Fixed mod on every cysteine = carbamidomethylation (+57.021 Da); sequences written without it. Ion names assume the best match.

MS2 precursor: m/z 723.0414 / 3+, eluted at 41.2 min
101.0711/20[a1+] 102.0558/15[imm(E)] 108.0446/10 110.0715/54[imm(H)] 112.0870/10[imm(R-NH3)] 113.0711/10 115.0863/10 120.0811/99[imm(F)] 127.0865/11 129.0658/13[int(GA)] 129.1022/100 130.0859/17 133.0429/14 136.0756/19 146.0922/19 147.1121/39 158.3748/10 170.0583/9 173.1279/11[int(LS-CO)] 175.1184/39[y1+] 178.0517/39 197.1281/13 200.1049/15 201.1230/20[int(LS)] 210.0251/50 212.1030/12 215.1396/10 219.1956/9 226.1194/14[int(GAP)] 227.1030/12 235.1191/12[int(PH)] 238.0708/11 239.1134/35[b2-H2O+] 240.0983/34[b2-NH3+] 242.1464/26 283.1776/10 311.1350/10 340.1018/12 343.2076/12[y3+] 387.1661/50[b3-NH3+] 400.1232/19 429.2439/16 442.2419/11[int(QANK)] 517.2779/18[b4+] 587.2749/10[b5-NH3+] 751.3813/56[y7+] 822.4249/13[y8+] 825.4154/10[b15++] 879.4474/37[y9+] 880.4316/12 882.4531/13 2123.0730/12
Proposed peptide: QQFLSLEQANKGAPHSSPAR isolated at M+1
Assignment confidence: probable
Formula: C93H148N30O30; Source protein: Mitotic interactor and substrate of PLK1 (MISP, Q8IVT2); Species: Homo sapiens; Observed mass: 2166.102 Da (M+1 peak)

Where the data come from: Sample: Homo sapiens. Conditions of this sample: material: colon tissue; method: LC-MS/MS, Q Exactive HF. Protease for the digest: trypsin. Precursors were fragmented using HCD.